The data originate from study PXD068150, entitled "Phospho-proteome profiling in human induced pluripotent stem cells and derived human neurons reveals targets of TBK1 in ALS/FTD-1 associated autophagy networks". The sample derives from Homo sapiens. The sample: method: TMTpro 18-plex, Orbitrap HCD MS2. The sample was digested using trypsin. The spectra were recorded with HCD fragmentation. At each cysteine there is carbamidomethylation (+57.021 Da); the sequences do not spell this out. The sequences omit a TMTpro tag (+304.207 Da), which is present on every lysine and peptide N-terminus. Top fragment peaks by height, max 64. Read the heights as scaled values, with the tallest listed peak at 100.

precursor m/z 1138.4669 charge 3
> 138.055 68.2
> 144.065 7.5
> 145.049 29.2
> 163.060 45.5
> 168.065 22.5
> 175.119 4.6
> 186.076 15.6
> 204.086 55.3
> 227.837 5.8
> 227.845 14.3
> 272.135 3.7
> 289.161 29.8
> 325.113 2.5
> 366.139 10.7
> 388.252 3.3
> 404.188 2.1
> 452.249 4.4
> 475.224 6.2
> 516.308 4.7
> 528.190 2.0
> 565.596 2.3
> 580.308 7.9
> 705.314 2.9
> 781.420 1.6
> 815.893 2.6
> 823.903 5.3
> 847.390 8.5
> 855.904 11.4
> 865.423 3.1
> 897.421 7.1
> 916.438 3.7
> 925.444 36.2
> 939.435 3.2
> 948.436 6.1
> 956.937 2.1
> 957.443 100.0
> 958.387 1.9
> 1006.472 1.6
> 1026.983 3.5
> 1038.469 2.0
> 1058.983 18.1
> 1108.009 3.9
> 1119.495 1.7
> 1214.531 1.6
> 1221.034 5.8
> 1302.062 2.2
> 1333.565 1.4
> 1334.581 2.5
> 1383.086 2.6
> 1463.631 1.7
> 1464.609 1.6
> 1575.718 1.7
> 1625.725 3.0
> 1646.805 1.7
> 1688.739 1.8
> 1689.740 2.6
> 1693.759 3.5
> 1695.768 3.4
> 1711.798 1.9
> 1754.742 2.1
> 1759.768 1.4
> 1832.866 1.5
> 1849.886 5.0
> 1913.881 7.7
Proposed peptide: M[+15.9949]QPSN[+1702.5813]QTEADNR, probability 0.90
Formula: C125[13C]7H218N22[15N]2O77S
Theoretical neutral mass: 3412.3777 Da
Source protein: Polycystin-2 (PKD2, Q13563)
Organism: Homo sapiens
Measured neutral mass: 3412.379 Da
Marked peaks: Y1++ = 957.443, ox HexNAc fragment = 138.055, ox HexNAc = 204.086, y2+ = 289.161, ox HexNAc-2H2O = 168.065, Y2++ = 1058.983, ox HexNAc-H2O = 186.076, Y0++ = 855.904, ox HexHexNAc = 366.139, b2+ = 580.308, Y1+ = 1913.881, ox HexNAc fragment = 144.065, y4+ = 475.224, Y4++ = 1221.034, b2-CH4SO+ = 516.308, y1+ = 175.119, b1+ = 452.249, y2-NH3+ = 272.135, y6+ = 705.314, Y5++ = 1302.062, y3+ = 404.188, ox Hex2HexNAc = 528.190